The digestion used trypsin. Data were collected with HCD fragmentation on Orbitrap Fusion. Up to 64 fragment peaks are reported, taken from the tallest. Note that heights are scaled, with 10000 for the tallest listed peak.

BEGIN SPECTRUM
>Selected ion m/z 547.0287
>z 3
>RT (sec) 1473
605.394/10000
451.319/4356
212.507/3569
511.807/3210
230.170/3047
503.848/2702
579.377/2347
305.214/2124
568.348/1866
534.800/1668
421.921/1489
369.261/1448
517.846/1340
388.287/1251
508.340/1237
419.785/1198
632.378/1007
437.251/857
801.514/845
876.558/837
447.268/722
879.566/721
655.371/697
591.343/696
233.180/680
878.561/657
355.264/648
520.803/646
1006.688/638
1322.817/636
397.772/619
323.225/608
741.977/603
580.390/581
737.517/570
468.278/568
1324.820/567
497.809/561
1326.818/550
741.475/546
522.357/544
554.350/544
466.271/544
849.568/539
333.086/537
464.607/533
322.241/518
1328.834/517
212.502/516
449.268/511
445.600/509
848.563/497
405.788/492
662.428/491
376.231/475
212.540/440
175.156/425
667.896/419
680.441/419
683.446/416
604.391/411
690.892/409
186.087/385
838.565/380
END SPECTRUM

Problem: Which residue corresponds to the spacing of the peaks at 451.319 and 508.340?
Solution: A difference of 57.021 is observed; it matches glycine (G), residue mass 57.021.

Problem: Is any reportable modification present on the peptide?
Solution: Yes, the peptide is modified: a TMTpro tag on the N-terminus, a TMTpro tag on K1 and a TMTpro tag on K7.

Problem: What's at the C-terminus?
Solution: Lysine, i.e. K.

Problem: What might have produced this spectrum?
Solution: {"[+304.2071]-K[+304.2071]TPVPGK[+304.2071]": 0.90}

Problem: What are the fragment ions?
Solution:
m/z 605.39: y3
m/z 451.32: y1
m/z 305.21: cleaved tag
m/z 369.26: b1++
m/z 517.85: b4++
m/z 508.34: y2
m/z 419.79: b2++
m/z 801.51: y5
m/z 737.52: b1
m/z 838.57: b2